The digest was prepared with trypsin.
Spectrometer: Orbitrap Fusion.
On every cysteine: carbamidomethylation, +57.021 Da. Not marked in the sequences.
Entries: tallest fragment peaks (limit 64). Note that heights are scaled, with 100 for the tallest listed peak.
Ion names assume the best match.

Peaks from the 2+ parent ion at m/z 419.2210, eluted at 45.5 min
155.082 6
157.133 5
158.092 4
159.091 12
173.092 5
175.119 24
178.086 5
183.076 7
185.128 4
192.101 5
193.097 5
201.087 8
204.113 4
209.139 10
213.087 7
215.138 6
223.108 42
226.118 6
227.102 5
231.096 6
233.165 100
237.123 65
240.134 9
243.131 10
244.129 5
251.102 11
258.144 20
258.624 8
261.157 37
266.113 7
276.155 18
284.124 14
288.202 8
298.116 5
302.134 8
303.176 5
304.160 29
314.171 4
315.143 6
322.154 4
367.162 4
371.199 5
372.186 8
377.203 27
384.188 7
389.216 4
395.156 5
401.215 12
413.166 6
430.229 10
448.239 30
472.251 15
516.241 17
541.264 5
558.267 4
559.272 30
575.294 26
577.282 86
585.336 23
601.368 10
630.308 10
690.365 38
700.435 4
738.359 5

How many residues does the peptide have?
The peptide has 7 residues.

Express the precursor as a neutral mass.
Mass (neutral) 836.427 Da, computed as (m/z − 1.00728) × 2.

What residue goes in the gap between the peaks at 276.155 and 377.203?
The gap is 101.048, which matches threonine (T), residue mass 101.048.

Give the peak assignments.
276.155 = y_2, 377.203 = y_3, 448.239 = y_4, 577.282 = y_5, 690.365 = y_6, 261.157 = b_2, 258.144 = y_2-H2O, 430.229 = y_4-H2O, 559.272 = y_5-H2O, 233.165 = a_2, 155.082 = int(AT-H2O), 173.092 = int(AT), 183.076 = int(EA-H2O), 201.087 = int(EA), 213.087 = int(TE-H2O), 215.138 = int(LE-CO), 231.096 = int(TE), 243.131 = int(LE), 284.124 = int(EAT-H2O), 302.134 = int(EAT), 314.171 = int(LEA)

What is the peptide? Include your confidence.
1) FLEATEK (confident, 99%)

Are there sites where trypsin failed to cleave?
Zero.

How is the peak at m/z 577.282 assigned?
m/z 577.282 is y_5: the last 5 residues (EATEK), charge 1+.